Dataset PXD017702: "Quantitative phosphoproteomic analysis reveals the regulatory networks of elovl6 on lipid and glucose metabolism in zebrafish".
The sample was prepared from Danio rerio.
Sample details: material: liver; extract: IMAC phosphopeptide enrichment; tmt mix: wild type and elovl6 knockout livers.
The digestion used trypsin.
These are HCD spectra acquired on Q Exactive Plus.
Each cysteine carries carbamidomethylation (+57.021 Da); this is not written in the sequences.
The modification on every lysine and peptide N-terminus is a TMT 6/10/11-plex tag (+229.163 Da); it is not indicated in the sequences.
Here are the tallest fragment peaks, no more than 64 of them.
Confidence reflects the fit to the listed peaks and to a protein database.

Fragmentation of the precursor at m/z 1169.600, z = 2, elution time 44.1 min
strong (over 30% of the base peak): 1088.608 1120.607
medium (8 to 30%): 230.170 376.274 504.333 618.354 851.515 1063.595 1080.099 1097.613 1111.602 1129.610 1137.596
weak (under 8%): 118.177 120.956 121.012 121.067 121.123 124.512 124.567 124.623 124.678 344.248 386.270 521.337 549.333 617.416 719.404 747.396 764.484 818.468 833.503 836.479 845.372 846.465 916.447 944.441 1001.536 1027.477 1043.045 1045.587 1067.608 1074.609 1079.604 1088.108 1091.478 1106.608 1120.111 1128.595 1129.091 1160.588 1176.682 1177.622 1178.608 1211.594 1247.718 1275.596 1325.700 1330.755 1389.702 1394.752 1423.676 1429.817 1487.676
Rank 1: RYS[Phospho]EVM[Oxidation]ALPDSFIQK
Confidence: confident
Alternatives: -
Modifications: phosphorylation on S3 and oxidation on M6 | Molecular formula: C96[13C]8H167N22[15N]2O32PS | Theoretical neutral mass: 2337.1846 Da | From protein: Pyruvate kinase (pklr, Q7SXK3) | Protein positions: 7-21 | Observed mass: 2337.185 Da
Explained peaks: 230.17 (tag ion), 376.27 (y1), 386.27 (b1), 504.33 (y2), 521.34 (a2), 549.33 (b2), 617.42 (y3), 618.35 (b3-H3PO4), 747.40 (b4-H3PO4), 764.48 (y4), 833.50 (y5-H2O), 845.37 (b4), 846.47 (b5-H3PO4), 851.52 (y5), 916.45 (a5), 944.44 (b5), 1027.48 (b6-CH4SO), 1045.59 (y7-H2O), 1063.60 (y7), 1091.48 (b6), 1120.61 (p-H3PO4 2+), 1137.60 (p-CH4SO 2+), 1160.59 (p-H2O 2+), 1176.68 (y8), 1177.62 (b8-H3PO4), 1211.59 (b8-CH4SO), 1247.72 (y9), 1275.60 (b8), 1330.76 (y10-CH4SO), 1389.70 (b10-H3PO4), 1394.75 (y10), 1423.68 (b10-CH4SO), 1429.82 (y11-CH4SO), 1487.68 (b10)